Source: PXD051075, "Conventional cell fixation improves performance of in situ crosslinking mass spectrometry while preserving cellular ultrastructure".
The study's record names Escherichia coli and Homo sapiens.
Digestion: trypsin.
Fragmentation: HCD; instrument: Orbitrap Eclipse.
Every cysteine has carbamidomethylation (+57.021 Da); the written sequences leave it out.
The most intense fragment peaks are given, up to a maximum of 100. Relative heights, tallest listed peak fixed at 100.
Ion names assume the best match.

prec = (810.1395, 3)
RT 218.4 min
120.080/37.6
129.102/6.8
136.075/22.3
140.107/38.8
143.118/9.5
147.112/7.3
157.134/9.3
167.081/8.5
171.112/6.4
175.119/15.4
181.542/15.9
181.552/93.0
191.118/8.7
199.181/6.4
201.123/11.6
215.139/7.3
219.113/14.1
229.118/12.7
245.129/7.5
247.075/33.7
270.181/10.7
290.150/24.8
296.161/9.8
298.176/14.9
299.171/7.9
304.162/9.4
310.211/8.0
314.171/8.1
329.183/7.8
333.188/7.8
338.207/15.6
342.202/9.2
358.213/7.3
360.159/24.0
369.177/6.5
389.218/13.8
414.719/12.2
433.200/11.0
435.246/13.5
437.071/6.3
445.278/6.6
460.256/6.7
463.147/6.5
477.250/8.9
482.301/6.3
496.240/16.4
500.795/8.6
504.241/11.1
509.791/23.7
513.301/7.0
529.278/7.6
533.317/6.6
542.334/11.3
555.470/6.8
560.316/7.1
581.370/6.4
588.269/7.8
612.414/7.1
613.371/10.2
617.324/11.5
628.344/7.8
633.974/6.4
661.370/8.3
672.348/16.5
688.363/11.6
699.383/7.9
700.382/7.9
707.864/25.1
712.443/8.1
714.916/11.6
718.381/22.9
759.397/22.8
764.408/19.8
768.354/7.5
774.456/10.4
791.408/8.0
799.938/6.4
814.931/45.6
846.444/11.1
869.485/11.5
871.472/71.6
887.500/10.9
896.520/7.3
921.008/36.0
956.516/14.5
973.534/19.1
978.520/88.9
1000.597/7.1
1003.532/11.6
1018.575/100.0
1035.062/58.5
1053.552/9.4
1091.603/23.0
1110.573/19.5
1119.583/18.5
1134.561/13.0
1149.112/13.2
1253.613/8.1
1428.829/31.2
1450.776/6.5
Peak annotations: 120.080 immonium F, 129.102 y1-H2O, 147.112 y1, 191.118 a2, 219.113 b2, 270.181 int(AVV), 290.150 b3, 298.176 int(IPS), 329.183 int(VASA), 358.213 int(LPF), 389.218 b4, 445.278 int(FLK[Propionyl]), 477.250 y4, 509.791 y8^2, 542.334 int(PFLK[Propionyl]), 613.371 int(PFLK[Propionyl]A), 628.344 b7-H2O, 661.370 y5, 699.383 b8-H2O, 712.443 int(PFLK[Propionyl]AV), 714.916 y12^2, 774.456 y6, 869.485 b10-H2O, 887.500 b10, 1018.575 y8, 1428.829 y12
Best candidate: AFAVVASALGIPSLLPFLK[Propionyl]AVCK (confidence 0.35)